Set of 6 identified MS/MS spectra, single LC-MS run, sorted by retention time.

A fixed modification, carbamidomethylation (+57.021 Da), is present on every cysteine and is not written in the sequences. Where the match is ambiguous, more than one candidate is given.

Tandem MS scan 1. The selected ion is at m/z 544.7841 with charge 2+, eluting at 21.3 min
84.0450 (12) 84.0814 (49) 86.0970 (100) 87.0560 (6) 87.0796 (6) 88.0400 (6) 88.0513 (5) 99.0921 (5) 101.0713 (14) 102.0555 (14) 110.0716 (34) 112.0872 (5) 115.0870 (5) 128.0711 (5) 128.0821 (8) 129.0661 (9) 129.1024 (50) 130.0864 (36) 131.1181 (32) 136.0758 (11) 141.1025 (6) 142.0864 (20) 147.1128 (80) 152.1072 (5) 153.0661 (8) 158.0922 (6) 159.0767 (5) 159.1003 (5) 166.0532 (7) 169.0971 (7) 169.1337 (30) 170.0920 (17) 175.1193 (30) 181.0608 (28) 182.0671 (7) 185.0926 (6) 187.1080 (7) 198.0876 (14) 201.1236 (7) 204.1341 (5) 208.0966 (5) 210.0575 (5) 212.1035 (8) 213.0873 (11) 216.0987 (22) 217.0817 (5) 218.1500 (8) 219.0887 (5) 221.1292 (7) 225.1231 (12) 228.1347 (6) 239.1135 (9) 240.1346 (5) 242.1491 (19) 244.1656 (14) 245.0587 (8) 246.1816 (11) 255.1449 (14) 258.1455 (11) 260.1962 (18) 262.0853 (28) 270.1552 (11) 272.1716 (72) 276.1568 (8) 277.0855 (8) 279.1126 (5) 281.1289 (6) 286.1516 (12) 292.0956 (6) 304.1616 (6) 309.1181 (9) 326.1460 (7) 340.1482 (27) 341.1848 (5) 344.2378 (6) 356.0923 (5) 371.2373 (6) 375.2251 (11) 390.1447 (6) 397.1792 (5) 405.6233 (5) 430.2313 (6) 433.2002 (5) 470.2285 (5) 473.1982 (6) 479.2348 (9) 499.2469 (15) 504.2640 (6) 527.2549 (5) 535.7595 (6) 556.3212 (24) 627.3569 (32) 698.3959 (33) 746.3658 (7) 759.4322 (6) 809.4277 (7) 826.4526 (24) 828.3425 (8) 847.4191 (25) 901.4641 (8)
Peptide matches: {"LQTNQEVEK": 0.98}
Labelled peaks: 84.0450 E-H2O immonium, 84.0814 K-NH3 immonium, 86.0970 L/I immonium, 87.0560 N immonium, 101.0713 Q immonium, 102.0555 E immonium, 129.1024 y1-H2O, 130.0864 y1-NH3, 147.1128 y1, 225.1231 b2-NH3, 242.1491 b2, 258.1455 y2-H2O, 276.1568 y2, 375.2251 y3, 473.1982 int(TNQE), 479.2348 y8-H2O^2+, 504.2640 y4, 746.3658 y6, 847.4191 y7

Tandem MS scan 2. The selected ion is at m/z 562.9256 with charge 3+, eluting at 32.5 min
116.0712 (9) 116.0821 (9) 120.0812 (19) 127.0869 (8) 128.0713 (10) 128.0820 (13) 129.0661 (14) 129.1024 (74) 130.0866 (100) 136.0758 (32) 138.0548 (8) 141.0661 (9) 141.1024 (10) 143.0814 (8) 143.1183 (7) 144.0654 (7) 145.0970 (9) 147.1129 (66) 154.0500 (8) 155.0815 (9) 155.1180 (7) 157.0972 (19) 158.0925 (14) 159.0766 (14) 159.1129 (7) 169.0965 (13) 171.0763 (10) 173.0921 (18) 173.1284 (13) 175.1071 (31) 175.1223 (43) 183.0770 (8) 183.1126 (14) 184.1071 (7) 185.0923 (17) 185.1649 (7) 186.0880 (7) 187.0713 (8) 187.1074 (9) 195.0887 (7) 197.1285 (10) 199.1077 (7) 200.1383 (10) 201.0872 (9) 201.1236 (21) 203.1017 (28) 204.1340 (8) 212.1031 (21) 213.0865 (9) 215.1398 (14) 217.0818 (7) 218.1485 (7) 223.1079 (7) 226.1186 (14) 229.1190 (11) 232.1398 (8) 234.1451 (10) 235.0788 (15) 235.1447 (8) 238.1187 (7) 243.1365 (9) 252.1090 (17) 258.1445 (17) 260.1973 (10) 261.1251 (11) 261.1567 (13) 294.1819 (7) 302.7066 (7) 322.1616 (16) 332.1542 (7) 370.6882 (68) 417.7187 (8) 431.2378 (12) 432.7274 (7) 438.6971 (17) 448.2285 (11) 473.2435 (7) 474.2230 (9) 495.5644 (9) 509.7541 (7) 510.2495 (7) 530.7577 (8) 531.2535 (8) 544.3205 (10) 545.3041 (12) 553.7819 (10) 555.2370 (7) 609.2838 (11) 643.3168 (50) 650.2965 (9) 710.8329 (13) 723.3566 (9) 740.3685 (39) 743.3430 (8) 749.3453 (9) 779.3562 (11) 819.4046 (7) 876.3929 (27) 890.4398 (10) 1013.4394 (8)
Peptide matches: {"TTPNLM[Oxidation]HPECTQNK": 0.90}
Labelled peaks: 129.1024 y1-H2O, 130.0866 y1-NH3, 147.1129 y1, 175.1071 a2, 185.0923 b2-H2O, 203.1017 b2, 261.1567 y2, 438.6971 y7^2+, 473.2435 y4-NH3, 510.2495 b5-NH3, 609.2838 int(PNLM[Oxidation]H), 650.2965 y5, 876.3929 y7, 1013.4394 y8

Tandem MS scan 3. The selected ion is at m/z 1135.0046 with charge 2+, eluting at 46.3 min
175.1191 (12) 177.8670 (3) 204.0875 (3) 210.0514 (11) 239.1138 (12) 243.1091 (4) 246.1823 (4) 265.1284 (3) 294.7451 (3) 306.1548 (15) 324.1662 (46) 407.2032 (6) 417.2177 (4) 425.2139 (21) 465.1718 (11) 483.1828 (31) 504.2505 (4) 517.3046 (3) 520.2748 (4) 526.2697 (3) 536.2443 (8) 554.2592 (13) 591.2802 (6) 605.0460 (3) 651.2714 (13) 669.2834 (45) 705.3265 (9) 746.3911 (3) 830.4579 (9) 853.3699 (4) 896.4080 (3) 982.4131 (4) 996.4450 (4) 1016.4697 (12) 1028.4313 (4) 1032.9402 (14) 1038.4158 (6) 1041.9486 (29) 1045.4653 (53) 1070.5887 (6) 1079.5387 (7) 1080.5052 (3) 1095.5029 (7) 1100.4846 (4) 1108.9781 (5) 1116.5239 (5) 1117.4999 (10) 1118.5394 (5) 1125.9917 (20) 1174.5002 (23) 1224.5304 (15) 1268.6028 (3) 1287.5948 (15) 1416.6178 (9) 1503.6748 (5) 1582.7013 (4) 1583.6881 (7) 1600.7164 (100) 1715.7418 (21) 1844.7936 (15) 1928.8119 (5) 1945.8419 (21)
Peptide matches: {"SVHTEDPSEIEPNENSSGGGAR": 0.99}
Labelled peaks: 175.1191 y1, 239.1138 int(HT), 243.1091 int(GGGA), 306.1548 b3-H2O, 324.1662 b3, 407.2032 b4-H2O, 417.2177 y5, 425.2139 b4, 483.1828 int(HTED), 504.2505 y6, 536.2443 b5-H2O, 554.2592 b5, 591.2802 y7, 651.2714 b6-H2O, 669.2834 b6, 705.3265 y8, 853.3699 b8, 982.4131 b9, 1028.4313 y11-NH3, 1032.9402 y20-H2O^2+, 1041.9486 y20^2+, 1045.4653 y11, 1095.5029 b10, 1125.9917 precursor-H2O^2+, 1174.5002 y12, 1224.5304 b11, 1287.5948 y13, 1416.6178 y14, 1503.6748 y15, 1582.7013 y16-H2O, 1583.6881 y16-NH3, 1600.7164 y16, 1715.7418 y17, 1844.7936 y18, 1928.8119 y19-NH3, 1945.8419 y19

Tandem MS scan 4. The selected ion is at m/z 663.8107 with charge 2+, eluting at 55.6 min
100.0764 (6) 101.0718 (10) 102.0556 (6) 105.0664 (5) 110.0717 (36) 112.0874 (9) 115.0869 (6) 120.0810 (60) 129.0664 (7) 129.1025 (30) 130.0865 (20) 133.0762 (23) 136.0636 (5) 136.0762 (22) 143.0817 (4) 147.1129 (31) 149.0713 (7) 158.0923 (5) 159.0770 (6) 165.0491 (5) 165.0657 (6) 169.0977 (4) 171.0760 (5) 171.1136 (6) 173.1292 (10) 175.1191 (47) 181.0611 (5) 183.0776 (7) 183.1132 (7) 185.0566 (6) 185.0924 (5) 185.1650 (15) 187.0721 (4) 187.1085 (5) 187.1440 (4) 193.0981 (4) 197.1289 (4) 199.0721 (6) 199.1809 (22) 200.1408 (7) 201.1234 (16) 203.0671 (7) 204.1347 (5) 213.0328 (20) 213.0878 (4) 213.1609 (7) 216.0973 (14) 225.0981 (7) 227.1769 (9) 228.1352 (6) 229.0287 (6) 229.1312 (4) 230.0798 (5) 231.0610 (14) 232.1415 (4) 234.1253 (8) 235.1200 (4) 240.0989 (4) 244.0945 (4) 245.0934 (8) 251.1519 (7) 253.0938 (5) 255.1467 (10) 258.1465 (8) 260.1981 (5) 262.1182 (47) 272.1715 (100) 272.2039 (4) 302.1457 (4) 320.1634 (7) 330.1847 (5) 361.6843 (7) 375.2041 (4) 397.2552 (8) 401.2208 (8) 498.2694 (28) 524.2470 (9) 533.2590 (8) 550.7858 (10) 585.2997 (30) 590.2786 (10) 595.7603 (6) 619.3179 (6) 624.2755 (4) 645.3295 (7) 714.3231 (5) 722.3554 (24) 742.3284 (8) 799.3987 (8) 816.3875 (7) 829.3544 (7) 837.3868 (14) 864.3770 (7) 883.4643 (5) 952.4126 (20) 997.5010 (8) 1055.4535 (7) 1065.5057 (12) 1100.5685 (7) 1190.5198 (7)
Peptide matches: {"FNLDDHSPEPR": 0.99}
Labelled peaks: 102.0556 E immonium, 110.0717 H immonium, 112.0874 R-NH3 immonium, 120.0810 F immonium, 158.0923 y1-NH3, 175.1191 y1, 185.0924 int(SP), 200.1408 int(NL-CO), 203.0671 int(DD-CO), 225.0981 int(HS), 228.1352 int(NL), 231.0610 int(DD), 234.1253 a2, 245.0934 b2-NH3, 253.0938 int(DH), 255.1467 y2-NH3, 262.1182 b2, 272.1715 y2, 361.6843 y6^2+, 375.2041 b3, 401.2208 y3, 498.2694 y4, 524.2470 y9-H2O^2+, 533.2590 y9^2+, 585.2997 y5, 590.2786 y10^2+, 714.3231 a6, 722.3554 y6, 742.3284 b6, 829.3544 b7, 837.3868 y7, 952.4126 y8, 1055.4535 b9, 1065.5057 y9

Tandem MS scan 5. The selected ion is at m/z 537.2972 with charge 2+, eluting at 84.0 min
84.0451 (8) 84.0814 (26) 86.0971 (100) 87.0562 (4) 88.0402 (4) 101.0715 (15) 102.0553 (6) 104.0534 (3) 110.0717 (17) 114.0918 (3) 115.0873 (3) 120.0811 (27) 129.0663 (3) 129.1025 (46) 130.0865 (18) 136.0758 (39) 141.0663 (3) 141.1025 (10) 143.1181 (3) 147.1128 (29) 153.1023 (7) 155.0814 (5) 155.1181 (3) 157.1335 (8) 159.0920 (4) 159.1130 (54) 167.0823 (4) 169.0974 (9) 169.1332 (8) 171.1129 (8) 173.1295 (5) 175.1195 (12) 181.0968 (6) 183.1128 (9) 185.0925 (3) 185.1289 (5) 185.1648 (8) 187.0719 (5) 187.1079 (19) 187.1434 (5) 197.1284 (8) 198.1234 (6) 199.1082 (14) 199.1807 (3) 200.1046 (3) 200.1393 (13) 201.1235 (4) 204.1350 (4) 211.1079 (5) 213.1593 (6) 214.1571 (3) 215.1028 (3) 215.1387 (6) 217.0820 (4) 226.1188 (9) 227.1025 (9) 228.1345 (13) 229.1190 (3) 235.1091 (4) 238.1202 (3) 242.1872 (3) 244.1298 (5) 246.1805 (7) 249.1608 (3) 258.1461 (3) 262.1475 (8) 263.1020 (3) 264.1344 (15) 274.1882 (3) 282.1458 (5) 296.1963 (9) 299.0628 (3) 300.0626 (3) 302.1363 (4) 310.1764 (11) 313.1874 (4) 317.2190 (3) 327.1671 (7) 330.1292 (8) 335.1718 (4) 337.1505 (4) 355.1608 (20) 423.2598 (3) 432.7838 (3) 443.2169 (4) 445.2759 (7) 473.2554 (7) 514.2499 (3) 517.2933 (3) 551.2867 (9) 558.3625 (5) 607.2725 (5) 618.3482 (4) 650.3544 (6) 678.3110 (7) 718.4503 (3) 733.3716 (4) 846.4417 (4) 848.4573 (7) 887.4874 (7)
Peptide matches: {"LNLDADSVVK": 0.98}
Labelled peaks: 84.0814 K-NH3 immonium, 86.0971 L/I immonium, 87.0562 N immonium, 88.0402 D immonium, 129.1025 y1-H2O, 130.0865 y1-NH3, 147.1128 y1, 200.1393 a2, 211.1079 b2-NH3, 228.1345 b2, 246.1805 y2, 302.1363 int(DSV), 618.3482 y6, 733.3716 y7

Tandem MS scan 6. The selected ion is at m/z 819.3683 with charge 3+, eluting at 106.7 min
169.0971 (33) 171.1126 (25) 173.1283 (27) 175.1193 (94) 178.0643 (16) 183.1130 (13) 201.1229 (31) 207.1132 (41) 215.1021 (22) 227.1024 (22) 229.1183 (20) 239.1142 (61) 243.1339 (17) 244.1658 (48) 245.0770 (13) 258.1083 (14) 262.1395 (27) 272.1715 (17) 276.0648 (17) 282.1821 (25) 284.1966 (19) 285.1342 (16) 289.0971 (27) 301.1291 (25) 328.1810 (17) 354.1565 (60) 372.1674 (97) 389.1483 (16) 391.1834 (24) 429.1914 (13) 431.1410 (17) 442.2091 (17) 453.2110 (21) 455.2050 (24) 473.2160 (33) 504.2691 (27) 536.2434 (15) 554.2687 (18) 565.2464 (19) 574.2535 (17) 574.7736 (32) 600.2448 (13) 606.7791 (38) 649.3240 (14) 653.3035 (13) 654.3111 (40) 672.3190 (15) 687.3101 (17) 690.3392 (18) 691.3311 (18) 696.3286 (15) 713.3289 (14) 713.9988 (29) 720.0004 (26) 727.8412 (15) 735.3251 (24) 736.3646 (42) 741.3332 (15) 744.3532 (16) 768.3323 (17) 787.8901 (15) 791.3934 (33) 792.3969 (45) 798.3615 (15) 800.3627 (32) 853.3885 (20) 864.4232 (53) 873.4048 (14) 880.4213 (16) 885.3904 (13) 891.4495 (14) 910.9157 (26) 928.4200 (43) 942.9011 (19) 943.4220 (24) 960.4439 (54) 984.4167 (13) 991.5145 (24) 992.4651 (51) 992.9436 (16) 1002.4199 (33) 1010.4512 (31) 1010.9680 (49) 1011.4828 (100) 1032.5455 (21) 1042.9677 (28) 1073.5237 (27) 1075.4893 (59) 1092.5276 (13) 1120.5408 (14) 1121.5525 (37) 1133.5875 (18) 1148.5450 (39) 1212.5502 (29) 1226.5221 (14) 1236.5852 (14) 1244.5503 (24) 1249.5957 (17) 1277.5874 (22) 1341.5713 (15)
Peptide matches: {"AYHTVDEADLEHFQSLM[Oxidation]YDR": 0.99}
Labelled peaks: 175.1193 y1, 207.1132 a2, 354.1565 b3-H2O, 372.1674 b3, 431.1410 int(DEAD), 453.2110 y3, 455.2050 b4-H2O, 473.2160 b4, 536.2434 y4-CH4SO, 554.2687 b5-H2O, 600.2448 y4, 606.7791 y9^2+, 687.3101 b6, 713.3289 y5, 727.8412 y11^2+, 736.3646 y6-CH4SO, 741.3332 y18^3+, 800.3627 y6, 864.4232 y7-CH4SO, 885.3904 y14^2+, 910.9157 y15-CH4SO^2+, 928.4200 y7, 942.9011 y15^2+, 984.4167 b9-H2O, 1002.4199 b9, 1010.9680 y17-CH4SO^2+, 1042.9677 y17^2+, 1075.4893 y8, 1148.5450 y9-CH4SO, 1212.5502 y9, 1226.5221 b11-H2O, 1244.5503 b11, 1277.5874 y10-CH4SO

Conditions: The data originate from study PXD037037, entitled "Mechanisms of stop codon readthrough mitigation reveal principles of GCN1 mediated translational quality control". Species in the dataset: Caenorhabditis elegans and Homo sapiens. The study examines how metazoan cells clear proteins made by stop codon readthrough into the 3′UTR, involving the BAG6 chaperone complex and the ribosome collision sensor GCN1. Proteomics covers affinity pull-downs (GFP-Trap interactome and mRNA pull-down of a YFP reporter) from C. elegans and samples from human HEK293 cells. Proteins were cut into peptides with trypsin. The spectra come from Q Exactive HF, and fragmentation was by HCD.